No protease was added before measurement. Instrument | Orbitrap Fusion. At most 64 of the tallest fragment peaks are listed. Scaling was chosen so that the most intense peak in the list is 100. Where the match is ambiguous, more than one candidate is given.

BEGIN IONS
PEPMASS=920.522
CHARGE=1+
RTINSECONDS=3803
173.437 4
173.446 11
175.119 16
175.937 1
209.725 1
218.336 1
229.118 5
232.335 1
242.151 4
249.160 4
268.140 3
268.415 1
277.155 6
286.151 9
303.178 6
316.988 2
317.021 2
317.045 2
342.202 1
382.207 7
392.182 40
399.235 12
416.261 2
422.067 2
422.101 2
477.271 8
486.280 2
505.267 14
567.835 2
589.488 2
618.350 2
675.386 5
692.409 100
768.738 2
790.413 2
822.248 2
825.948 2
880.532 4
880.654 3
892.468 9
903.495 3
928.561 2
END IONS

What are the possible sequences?
LDYILQR
Est. probability: 90%

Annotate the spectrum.
175.119 [y1] | 229.118 [b2] | 242.151 [internal LQ] | 249.160 [internal YI-CO] | 277.155 [internal YI] | 303.178 [y2] | 392.182 [b3] | 416.261 [y3] | 477.271 [a4] | 505.267 [b4] | 618.350 [b5] | 675.386 [y5-NH3] | 692.409 [y5] | 790.413 [y6-NH3] | 903.495 [precursor-NH3]

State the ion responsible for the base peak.
Peak m/z 692.409 -> y5: the last 5 residues (YILQR), charge 1+.

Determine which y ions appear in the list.
y1, y2, y3 and y5.

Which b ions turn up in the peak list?
b2, b3, b4 and b5.

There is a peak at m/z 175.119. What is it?
m/z 175.119 corresponds to y1, i.e. the last residue (R), charge 1+.